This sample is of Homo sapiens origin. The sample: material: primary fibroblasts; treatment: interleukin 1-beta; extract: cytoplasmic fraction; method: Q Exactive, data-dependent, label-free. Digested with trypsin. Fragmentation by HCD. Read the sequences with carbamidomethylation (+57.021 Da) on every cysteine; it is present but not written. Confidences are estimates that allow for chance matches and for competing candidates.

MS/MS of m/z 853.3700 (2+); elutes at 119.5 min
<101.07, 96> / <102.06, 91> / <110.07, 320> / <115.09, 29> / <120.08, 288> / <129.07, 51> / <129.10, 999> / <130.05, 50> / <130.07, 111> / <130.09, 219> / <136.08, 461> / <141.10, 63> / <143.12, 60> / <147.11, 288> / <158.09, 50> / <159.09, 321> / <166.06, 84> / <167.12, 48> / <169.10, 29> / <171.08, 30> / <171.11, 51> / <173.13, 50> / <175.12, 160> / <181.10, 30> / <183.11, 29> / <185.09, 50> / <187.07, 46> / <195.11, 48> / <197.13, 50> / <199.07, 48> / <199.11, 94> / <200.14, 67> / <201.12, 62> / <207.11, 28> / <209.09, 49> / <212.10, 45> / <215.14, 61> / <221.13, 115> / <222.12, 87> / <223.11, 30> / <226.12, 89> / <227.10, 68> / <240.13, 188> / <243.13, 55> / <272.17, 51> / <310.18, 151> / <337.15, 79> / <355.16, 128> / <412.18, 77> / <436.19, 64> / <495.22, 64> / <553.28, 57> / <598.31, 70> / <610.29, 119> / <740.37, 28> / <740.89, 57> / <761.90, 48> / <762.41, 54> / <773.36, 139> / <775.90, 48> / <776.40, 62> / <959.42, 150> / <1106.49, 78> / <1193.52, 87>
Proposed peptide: (-17.03)-QKDGTSFGEYGGWYK, high, 90%
Mods: cyclisation to pyroglutamate on the N-terminus; Calculated monoisotopic mass: 1704.7420 Da; Mass error: -9.7 ppm; Protein match: Kinesin light chain 1 (KLC1, Q07866); Species: Homo sapiens; Residues whose order the peaks leave open: Q1-K2, G8-E9, G12-W13
Peak labels: immonium Q 101.07 | immonium E 102.06 | immonium F 120.08 | y1-H2O 129.10 | y1-NH3 130.09 | immonium Y 136.08 | y1 147.11 | immonium W 159.09 | int. GE 187.07 | b2-H2O 222.12 | b2-NH3 223.11 | b2 240.13 | y2 310.18 | b3-H2O 337.15 | b3 355.16 | b4 412.18 | b5-H2O 495.22 | y4 553.28 | y5 610.29 | y6 773.36 | y8 959.42 | y9 1106.49 | y10 1193.52